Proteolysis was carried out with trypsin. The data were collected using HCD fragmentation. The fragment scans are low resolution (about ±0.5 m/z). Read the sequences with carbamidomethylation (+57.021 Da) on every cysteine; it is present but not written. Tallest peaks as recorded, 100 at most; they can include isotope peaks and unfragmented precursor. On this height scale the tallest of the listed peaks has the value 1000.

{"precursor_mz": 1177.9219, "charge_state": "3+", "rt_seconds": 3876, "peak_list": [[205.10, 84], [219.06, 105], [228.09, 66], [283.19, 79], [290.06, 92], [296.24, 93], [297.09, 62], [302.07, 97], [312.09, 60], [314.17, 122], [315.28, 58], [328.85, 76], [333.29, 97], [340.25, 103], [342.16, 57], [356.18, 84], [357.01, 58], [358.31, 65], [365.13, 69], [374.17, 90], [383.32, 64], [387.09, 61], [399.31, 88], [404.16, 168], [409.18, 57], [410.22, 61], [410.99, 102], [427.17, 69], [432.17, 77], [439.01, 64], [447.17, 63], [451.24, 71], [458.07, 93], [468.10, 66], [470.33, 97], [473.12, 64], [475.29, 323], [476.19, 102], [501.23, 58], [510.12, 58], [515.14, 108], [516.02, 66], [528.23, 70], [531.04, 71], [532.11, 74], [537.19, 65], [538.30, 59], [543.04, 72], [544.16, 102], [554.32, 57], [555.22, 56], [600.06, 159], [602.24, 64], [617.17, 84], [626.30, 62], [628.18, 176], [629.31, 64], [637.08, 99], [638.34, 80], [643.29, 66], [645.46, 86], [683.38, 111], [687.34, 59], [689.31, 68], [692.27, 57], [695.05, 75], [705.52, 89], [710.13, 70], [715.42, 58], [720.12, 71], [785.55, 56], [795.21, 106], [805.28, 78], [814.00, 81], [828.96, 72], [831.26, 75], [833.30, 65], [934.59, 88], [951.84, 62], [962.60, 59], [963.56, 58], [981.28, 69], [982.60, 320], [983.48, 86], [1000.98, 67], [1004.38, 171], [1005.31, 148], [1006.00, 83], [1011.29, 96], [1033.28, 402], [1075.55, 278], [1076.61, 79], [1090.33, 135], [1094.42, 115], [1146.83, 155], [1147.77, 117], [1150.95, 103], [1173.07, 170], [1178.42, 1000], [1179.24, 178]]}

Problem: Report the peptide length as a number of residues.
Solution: 33 residues in total.

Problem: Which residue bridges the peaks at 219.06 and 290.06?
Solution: A residue mass of 71.04, that of alanine (A), matches the observed gap of 71.00.

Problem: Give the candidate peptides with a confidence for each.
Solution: AM(+15.99)ANAGISVDFFNITPSEIVYTVAGNKTETAQR (99%)

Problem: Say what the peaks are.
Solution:
- y19²⁺, 1033.28
- y4, 475.29
- y18²⁺, 982.60
- y10, 1075.55
- y9, 1004.38
- b4, 404.16
- y21²⁺, 1146.83
- b6-NH3, 515.14
- b2, 219.06
- y4 isotope, 476.19
- b3, 290.06
- y3, 374.17
- y3-H2O, 356.18
- y10 isotope, 1076.61
- b4-NH3, 387.09
- y6-H2O, 687.34

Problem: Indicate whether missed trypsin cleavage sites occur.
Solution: 1, located after K27.